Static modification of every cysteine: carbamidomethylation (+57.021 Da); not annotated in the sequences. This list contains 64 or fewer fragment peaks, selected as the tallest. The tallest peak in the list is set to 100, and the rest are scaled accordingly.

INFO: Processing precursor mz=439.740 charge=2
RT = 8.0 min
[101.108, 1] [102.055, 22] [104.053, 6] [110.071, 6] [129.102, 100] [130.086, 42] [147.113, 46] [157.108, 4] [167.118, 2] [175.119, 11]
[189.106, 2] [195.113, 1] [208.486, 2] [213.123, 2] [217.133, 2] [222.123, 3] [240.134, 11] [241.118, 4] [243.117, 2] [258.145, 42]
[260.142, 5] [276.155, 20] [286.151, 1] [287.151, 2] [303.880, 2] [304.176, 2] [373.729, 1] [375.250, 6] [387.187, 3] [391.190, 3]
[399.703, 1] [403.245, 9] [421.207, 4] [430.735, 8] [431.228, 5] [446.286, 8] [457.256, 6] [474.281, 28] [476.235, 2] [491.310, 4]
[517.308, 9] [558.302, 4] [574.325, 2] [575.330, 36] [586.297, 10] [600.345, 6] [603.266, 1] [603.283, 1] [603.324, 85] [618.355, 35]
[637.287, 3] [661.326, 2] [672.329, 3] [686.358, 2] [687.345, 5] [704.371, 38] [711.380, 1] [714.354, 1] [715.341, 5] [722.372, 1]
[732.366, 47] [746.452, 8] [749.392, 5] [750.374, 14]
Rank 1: RFVAEEK (almost certain)
PTMs: none | Molecular formula: C39H63N11O12 | Calculated mass: 877.4658 Da | Matched intensity: 76% | Backbone bonds with an ion: 6 of 6 | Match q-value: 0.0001 | From protein: Titin (TTN, Q8WZ42) | Protein positions: 10394-10400 | Taxon: Homo sapiens | Residues the ladder does not order: none
Peak assignments: 101.11 = K immonium; 102.06 = E immonium; 129.10 = y1-H2O; 130.09 = y1-NH3; 147.11 = y1; 258.15 = y2-H2O; 276.16 = y2; 287.15 = b2-NH3; 304.18 = b2; 375.25 = a3; 387.19 = y3-H2O; 403.25 = b3; 430.74 = precursor-H2O(2+); 431.23 = precursor-NH3(2+); 446.29 = a4; 457.26 = b4-NH3; 474.28 = b4; 476.24 = y4; 575.33 = a5; 586.30 = b5-NH3; 603.32 = b5; 704.37 = a6; 714.35 = b6-H2O; 715.34 = b6-NH3; 722.37 = y6; 732.37 = b6

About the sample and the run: Taxon: Homo sapiens. The protein sample was treated with trypsin for digestion. Precursors were fragmented using HCD; instrument: Q Exactive.